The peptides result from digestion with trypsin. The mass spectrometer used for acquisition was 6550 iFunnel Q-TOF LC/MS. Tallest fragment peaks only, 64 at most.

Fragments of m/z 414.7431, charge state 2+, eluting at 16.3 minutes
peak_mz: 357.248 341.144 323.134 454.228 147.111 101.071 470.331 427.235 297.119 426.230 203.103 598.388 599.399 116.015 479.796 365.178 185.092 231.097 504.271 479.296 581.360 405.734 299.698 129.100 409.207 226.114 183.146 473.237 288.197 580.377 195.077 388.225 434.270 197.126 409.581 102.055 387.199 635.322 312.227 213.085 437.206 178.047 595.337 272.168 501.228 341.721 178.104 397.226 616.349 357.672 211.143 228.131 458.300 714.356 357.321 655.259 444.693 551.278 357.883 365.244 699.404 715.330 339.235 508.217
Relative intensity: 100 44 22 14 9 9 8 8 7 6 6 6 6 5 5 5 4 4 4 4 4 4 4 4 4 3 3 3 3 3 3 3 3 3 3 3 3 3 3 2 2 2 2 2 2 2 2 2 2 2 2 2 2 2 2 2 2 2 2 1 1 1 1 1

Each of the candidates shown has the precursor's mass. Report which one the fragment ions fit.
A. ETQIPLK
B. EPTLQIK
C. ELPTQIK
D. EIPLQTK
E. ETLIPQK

Choice A, ETQIPLK.

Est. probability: 0.99
Ion assignments: 101.071 -> Q immonium; 102.055 -> a1; 129.100 -> y1-H2O; 147.111 -> y1; 183.146 -> int. IP-CO; 203.103 -> a2; 211.143 -> int. IP; 213.085 -> b2-H2O; 231.097 -> b2; 299.698 -> y5++; 339.235 -> y3-H2O; 341.144 -> b3-H2O; 357.248 -> y3; 405.734 -> p-H2O++; 454.228 -> b4-H2O; 470.331 -> y4; 551.278 -> b5-H2O; 581.360 -> y5-NH3; 598.388 -> y5